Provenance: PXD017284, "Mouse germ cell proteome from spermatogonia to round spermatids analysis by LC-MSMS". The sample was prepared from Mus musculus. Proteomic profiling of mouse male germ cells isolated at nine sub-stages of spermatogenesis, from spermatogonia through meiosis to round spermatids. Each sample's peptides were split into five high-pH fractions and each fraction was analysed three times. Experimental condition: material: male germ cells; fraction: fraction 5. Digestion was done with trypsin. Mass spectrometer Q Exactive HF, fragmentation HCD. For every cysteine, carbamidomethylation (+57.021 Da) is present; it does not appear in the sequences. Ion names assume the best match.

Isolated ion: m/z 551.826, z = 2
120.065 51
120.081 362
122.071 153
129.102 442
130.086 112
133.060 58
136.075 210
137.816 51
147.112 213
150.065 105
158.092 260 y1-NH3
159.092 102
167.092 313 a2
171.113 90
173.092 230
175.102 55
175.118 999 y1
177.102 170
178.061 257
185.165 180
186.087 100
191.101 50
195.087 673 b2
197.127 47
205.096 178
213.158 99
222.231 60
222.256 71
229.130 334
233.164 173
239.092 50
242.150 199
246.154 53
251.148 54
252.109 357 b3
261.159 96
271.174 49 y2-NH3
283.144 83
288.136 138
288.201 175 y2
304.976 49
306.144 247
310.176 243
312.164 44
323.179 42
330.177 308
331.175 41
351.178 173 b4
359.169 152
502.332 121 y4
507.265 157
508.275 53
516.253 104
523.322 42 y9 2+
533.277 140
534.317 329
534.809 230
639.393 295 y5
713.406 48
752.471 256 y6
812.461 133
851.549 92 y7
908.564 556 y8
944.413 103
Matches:
  GHGVLHTLIR [99%]
PTMs: none; Taxon: Mus musculus; Precursor neutral mass: 1101.637 Da; Order taken from the database: T7-L8